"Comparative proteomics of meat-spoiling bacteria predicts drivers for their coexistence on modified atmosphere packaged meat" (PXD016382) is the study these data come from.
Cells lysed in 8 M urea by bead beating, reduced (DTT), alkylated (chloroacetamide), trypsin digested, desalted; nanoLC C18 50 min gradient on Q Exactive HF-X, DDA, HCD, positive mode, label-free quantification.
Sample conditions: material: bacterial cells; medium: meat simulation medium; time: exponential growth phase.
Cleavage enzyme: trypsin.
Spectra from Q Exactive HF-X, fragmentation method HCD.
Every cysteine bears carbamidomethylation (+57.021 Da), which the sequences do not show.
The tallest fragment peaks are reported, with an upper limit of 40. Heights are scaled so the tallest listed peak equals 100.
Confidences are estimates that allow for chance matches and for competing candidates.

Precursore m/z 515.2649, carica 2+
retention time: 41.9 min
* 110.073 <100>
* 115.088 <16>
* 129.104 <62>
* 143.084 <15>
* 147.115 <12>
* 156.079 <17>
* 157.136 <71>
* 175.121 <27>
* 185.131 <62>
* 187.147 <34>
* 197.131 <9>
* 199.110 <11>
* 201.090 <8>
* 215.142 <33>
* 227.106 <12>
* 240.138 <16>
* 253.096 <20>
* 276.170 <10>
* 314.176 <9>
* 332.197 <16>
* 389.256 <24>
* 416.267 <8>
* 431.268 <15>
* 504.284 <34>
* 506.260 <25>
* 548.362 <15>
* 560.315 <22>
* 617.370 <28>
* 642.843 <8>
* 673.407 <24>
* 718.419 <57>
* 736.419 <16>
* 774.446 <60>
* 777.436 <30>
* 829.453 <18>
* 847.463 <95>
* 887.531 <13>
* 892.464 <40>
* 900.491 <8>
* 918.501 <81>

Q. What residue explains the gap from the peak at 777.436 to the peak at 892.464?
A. Measured gap 115.028 versus residue mass 115.027: a match to asparagine (N) with deamidation.

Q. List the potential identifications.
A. HN[+0.9840]GGDFILR (99%)

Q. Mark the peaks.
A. 110.073 = immonium H, 892.464 = y8, 777.436 = y7, 175.121 = y1, 506.260 = prec-H2O++, 253.096 = b2, 332.197 = y5++, 548.362 = y4